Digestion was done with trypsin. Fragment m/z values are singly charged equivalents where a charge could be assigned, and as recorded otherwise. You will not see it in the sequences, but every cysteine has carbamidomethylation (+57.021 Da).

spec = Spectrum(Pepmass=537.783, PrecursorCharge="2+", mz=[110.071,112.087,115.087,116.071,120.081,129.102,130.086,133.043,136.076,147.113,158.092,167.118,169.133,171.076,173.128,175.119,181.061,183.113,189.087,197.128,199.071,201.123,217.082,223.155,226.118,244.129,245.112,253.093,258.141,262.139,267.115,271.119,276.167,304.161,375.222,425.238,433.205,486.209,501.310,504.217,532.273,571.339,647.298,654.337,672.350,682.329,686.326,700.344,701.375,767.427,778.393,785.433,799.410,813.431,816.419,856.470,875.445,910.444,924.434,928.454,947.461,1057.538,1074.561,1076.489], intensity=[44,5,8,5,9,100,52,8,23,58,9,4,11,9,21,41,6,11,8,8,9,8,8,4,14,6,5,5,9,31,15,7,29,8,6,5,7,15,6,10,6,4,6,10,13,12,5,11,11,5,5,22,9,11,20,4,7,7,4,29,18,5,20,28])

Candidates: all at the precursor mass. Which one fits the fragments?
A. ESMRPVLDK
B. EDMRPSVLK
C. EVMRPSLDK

A; ESMRPVLDK.

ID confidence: 99%
Fragment assignments: [(129.102, "y1-H2O"), (147.113, "y1"), (130.086, "y1-NH3"), (262.139, "y2"), (928.454, "b8"), (785.433, "a7"), (1074.561, "precursor"), (486.209, "b4-H2O"), (672.350, "a6"), (682.329, "b6-H2O"), (813.431, "b7"), (700.344, "b6"), (504.217, "b4"), (199.071, "b2-H2O"), (189.087, "a2"), (217.082, "b2"), (910.444, "b8-H2O"), (244.129, "y2-H2O"), (375.222, "y3"), (425.238, "internal-PVLD"), (112.087, "immonium R-NH3"), (245.112, "y2-NH3"), (571.339, "y5")]